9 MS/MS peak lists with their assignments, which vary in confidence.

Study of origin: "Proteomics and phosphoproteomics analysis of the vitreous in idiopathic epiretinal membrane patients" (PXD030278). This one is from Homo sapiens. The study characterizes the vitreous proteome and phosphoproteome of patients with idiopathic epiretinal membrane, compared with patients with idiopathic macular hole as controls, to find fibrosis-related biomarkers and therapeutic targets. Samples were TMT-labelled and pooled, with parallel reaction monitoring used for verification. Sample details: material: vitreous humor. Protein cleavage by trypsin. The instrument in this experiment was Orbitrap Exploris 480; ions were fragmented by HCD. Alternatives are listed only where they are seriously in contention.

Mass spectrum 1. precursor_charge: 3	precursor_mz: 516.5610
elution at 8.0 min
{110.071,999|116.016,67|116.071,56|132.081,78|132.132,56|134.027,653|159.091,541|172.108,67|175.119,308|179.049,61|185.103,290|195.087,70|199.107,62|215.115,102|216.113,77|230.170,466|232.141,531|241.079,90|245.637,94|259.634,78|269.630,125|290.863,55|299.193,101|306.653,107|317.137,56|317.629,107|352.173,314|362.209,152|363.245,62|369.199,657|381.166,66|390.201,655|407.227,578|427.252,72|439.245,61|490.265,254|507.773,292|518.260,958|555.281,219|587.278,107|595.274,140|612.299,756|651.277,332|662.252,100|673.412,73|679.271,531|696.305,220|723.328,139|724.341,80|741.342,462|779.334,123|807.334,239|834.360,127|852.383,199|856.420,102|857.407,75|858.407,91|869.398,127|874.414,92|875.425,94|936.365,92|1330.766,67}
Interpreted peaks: 175.119: y1 +R | 232.141: y2 +G | 369.199: y3 +H | 185.103: y3(2+) | 555.281: y4 +W | 612.299: y5 +G | 306.653: y5(2+) | 741.342: y6 +E | 869.398: y7 +Q | 390.201: b1 +[+229.1629]-C[+57.0215] | 679.271: b3 +Q[+0.9840]C[+57.0215] | 807.334: b4 +Q | 936.365: b5 +E | 215.115: y2-NH3 | 352.173: y3-NH3 | 269.630: y4-NH3(2+) | 595.274: y5-NH3 | 723.328: y6-H2O | 852.383: y7-NH3 | 662.252: b3-NH3 | 362.209: a1 | 651.277: a3 | 779.334: a4 | 195.087: int. HG | 381.166: int. GWH | 110.071: immonium H | 159.091: immonium W | 230.170: intact tag
Rank 1: [+229.1629]-C[+57.0215]Q[+0.9840]C[+57.0215]QEGWHGR
Confidence: 75%
Alternative assignments: [+229.1629]-C[+57.0215]QC[+57.0215]Q[+0.9840]EGWHGR (prob. 25%)
Localization is not certain.
Protein's organism: Homo sapiens

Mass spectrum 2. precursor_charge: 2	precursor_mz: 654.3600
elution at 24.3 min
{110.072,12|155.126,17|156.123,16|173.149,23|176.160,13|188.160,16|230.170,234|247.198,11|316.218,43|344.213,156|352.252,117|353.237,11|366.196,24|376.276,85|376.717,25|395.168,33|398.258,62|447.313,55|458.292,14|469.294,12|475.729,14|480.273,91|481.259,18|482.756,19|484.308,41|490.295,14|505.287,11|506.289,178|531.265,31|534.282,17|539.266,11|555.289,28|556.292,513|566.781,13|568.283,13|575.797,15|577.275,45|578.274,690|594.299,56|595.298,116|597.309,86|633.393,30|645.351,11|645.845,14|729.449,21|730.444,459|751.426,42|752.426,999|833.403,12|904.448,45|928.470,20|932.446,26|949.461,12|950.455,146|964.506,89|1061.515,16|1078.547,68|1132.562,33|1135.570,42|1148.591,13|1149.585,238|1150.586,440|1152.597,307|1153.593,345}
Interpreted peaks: 376.276: y1 +K[+229.1629] | 447.313: y2 +A | 633.393: y3 +W | 730.444: y4 +P | 964.506: y6 +PD[+21.9819] | 482.756: y6(2+) | 344.213: b1 +[+229.1629]-N | 578.274: b3 +PD[+21.9819] | 932.446: b6 +PWA | 316.218: a1 | 904.448: a6 | 645.351: precursor-H2O(2+) | 645.845: precursor-NH3(2+) | 230.170: intact tag
Rank 1: [+229.1629]-NPDPWAK[+229.1629] and a sodium ion in place of a proton (+21.982 Da), position not fixed by the fragments
Confidence: 90%
Protein's organism: Homo sapiens

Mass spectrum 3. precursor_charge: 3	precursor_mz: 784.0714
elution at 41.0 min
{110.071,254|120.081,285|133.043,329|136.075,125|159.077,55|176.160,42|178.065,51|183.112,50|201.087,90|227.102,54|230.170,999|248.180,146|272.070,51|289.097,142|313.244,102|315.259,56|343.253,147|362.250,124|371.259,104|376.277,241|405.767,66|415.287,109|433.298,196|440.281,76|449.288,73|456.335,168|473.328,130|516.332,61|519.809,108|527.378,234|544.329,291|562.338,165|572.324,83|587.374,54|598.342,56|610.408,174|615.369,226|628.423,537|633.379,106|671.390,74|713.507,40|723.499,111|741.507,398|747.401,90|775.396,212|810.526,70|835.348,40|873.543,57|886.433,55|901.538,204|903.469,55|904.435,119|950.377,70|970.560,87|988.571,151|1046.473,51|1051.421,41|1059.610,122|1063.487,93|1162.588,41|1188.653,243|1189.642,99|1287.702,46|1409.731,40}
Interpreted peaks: no ion series assigned
Rank 1: none found

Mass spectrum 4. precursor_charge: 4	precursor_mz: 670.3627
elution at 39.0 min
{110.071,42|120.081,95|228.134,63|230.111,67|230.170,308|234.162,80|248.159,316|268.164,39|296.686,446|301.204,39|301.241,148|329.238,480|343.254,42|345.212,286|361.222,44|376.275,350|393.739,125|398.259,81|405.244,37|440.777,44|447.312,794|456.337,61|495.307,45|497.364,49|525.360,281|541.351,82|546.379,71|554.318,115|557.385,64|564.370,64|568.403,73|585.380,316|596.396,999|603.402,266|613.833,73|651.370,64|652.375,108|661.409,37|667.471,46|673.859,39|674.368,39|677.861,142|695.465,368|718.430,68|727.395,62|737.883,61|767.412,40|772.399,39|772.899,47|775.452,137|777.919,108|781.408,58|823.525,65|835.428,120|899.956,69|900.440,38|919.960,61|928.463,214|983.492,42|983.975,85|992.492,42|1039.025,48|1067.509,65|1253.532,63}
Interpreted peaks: no ion series assigned
Rank 1: no reliable match

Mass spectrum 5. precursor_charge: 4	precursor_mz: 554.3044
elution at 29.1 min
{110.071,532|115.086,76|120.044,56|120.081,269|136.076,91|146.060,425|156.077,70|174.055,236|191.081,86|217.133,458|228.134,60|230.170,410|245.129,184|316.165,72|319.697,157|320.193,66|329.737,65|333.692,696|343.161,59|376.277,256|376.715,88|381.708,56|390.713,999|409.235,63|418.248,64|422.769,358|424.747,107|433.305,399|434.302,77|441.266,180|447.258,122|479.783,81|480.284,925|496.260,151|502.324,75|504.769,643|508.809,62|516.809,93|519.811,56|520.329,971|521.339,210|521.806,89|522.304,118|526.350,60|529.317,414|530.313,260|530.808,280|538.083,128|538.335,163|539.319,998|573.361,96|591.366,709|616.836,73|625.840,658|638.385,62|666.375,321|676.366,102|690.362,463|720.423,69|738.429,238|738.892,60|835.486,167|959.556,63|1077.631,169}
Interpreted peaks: 376.277: y1 +K[+229.1629] | 433.305: y2 +G | 520.329: y3 +S | 591.366: y4 +A | 738.429: y5 +F | 835.486: y6 +P | 418.248: y6(2+) | 329.737: b2(2+) +[+229.1629]-K[+229.1629]A | 422.769: b4(2+) +AD | 959.556: b5 +D | 480.284: b5(2+) | 530.808: b6(2+) +T | 625.840: b7(2+) +W[+3.9949] | 690.362: b8(2+) +E | 738.892: b9(2+) +P | 502.324: y3-H2O | 573.361: y4-H2O | 720.423: y5-H2O | 409.235: y6-H2O(2+) | 521.806: b6-H2O(2+) | 616.836: b7-H2O(2+) | 217.133: int. PF-CO | 245.129: int. PF | 316.165: int. PFA | 120.081: immonium F | 230.170: intact tag
Rank 1: [+229.1629]-K[+229.1629]AADDTW[+3.9949]EPFASGK[+229.1629]
Confidence: 90%
Modifications: a TMT 6/10/11-plex tag on the N-terminus, a TMT 6/10/11-plex tag on K1, oxidation to kynurenine on W7 and a TMT 6/10/11-plex tag on K14 | Chemical formula: C91[13C]12H159N20[15N]3O30 | Calculated mass: 2213.1937 Da | Protein's organism: Homo sapiens

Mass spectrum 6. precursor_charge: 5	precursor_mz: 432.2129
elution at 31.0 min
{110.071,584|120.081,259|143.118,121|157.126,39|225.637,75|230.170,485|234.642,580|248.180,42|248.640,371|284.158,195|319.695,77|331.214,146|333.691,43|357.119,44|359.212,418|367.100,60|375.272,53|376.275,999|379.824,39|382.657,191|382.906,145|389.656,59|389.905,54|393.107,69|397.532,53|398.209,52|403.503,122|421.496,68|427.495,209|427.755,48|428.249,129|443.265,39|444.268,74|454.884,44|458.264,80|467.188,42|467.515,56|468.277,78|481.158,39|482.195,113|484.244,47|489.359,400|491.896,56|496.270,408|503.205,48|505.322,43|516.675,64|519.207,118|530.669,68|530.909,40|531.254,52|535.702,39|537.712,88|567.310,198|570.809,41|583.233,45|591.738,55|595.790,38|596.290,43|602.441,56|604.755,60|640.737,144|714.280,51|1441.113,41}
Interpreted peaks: 376.275: y1 +K[+229.1629] | 489.359: y2 +L | 602.441: y3 +L | 359.212: b1 +[+229.1629]-E | 496.270: b2 +H | 248.640: b2(2+) | 567.310: b3 +A | 284.158: b3(2+) | 333.691: b4(2+) +V | 398.209: b5(2+) +E | 503.205: b7(2+) +GD[+37.9469] | 583.233: b8(2+) +C[+57.0215] | 640.737: b9(2+) +D | 714.280: b10(2+) +F | 331.214: a1 | 468.277: a2 | 110.071: immonium H | 120.081: immonium F | 230.170: intact tag
Rank 1: [+229.1629]-EHAVEGDC[+57.0215]DFQLLK[+229.1629] and a calcium ion in place of two protons (+37.947 Da), position not fixed by the fragments
Confidence: 90%
Protein's organism: Homo sapiens

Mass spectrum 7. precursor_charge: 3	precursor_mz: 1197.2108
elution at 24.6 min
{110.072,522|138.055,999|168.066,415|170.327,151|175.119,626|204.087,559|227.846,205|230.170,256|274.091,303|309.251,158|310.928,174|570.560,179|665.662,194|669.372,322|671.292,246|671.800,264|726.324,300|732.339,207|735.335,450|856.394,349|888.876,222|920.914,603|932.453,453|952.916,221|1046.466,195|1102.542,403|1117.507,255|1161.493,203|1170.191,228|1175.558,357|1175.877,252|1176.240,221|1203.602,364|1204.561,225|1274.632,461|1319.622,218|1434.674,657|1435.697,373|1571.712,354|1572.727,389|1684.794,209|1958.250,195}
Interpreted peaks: 175.119: y1 +R | 732.339: y6 | 932.453: y8 +SL | 1102.542: y10 +GI | 1203.602: y11 +T | 1274.632: y12 +A | 1434.674: y13 +C[+57.0215] | 1571.712: y14 +H | 1684.794: y15 +L | 1204.561: y21(2+) | 952.916: b13(2+) | 110.072: immonium H | 230.170: intact tag | 1572.727: y14 isotope
Rank 1: [+229.1629]-M[+15.9949]VQEQC[+57.0215]C[+57.0215]HSQLEELHC[+57.0215]ATGISLANEQDR as its M+1 isotope
Confidence: 90%
Modifications: a TMT 6/10/11-plex tag on the N-terminus, oxidation on M1, carbamidomethylation on C6, carbamidomethylation on C7 and carbamidomethylation on C16 | Chemical formula: C141[13C]4H235N44[15N]O53S4 | Calculated mass: 3587.6064 Da | Protein's organism: Homo sapiens

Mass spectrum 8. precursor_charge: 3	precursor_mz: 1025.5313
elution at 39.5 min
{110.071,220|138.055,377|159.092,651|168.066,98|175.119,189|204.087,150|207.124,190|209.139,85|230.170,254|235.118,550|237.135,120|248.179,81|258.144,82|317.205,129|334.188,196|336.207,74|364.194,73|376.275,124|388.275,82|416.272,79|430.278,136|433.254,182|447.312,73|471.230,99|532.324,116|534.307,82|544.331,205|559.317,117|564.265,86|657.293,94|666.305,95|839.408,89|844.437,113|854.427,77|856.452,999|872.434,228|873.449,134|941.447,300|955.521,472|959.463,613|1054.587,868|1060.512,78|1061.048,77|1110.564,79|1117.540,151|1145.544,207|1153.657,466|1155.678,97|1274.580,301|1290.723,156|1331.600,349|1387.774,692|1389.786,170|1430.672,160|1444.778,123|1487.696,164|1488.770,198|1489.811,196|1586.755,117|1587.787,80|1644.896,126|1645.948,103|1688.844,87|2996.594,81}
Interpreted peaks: 175.119: y1 +R | 430.278: y4 +ALA | 559.317: y5 +E | 856.452: y8 +PAE | 955.521: y9 +V | 1054.587: y10 +V | 1153.657: y11 +V | 1290.723: y12 +H | 1387.774: y13 +P | 1644.896: y16 +GVT | 317.205: b1 +[+229.1629]-S | 416.272: b2 +V | 544.331: b4 +GA | 872.434: b8 | 959.463: b9 +S | 1145.544: b10 +W | 1274.580: b11 +E | 1331.600: b12 +G | 1430.672: b13 +V | 1487.696: b14 +G | 1586.755: b15 +V | 854.427: b8-H2O | 941.447: b9-H2O | 388.275: a2 | 844.437: a8 | 1117.540: a10 | 207.124: int. PH-CO | 209.139: int. HV-CO | 235.118: int. PH | 237.135: int. HV | 258.144: int. GVT | 334.188: int. PHV | 433.254: int. PHVV | 532.324: int. PHVVV | 110.071: immonium H | 159.092: immonium W | 230.170: intact tag
Rank 1: [+229.1629]-SVGASD[-18.0106]GSSWEGVGVTPHVVVPAEEALAR
Confidence: 30%
Alternative assignments: [+229.1629]-SVGAS[-18.0106]DGSSWEGVGVTPHVVVPAEEALAR (prob. 30%); [+229.1629]-SVGASDGS[-18.0106]SWEGVGVTPHVVVPAEEALAR (prob. 30%)
Localization is not certain.
Protein's organism: Homo sapiens

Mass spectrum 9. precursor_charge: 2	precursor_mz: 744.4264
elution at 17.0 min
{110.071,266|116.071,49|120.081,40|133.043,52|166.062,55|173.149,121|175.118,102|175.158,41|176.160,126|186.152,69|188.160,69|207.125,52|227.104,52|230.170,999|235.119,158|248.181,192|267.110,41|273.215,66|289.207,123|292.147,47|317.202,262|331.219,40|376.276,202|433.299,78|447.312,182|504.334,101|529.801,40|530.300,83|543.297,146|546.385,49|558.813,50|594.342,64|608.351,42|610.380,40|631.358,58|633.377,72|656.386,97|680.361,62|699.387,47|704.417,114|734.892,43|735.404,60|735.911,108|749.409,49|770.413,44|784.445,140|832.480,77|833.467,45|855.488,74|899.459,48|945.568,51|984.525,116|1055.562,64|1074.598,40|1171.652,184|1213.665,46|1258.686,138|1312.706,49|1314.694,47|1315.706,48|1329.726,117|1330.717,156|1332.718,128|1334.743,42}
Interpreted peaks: 376.276: y1 +K[+229.1629] | 447.312: y2 +A | 633.377: y3 +E[+57.0215] | 704.417: y4 +A | 832.480: y5 +Q | 945.568: y6 +L | 1074.598: y7 +E | 1171.652: y8 +P | 317.202: b1 +[+229.1629]-S | 543.297: b3 +PE | 656.386: b4 +L | 784.445: b5 +Q | 855.488: b6 +A | 289.207: a1 | 735.911: precursor-NH3(2+) | 230.170: intact tag
Rank 1: [+229.1629]-SPELQAE[+57.0215]AK[+229.1629]
Confidence: 70%